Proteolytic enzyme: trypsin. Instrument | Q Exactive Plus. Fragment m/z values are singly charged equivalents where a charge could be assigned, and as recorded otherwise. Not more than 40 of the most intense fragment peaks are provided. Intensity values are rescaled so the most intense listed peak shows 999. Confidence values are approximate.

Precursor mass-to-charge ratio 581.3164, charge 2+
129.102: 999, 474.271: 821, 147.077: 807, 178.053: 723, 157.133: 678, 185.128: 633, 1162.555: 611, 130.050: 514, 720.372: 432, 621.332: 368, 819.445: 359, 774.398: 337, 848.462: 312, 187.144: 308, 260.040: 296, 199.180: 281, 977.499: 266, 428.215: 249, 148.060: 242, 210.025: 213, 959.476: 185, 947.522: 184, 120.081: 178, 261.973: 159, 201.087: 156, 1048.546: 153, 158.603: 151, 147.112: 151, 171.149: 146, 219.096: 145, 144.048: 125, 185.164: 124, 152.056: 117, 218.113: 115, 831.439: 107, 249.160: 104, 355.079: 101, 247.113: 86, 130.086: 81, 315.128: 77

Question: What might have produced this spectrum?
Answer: IAENIKFGAAQ (confidence 0.99)

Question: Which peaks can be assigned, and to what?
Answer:
- 147.077: y1
- 218.113: y2
- 621.332: y6
- 848.462: y8
- 977.499: y9
- 1048.546: y10
- 185.128: b2
- 428.215: b4
- 130.050: y1-NH3
- 201.087: y2-NH3
- 831.439: y8-NH3
- 157.133: a2
- 315.128: int(AEN)
- 120.081: immonium F

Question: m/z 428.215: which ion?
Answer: Ion b4 is the peak at m/z 428.215: the first 4 residues (IAEN), charge 1+.

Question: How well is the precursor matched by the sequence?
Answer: From the calculated m/z, 581.3168, an error of -0.6 ppm follows.

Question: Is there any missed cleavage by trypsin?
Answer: No cut occurred after K6, so the count is 1.

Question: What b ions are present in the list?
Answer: b2 and b4.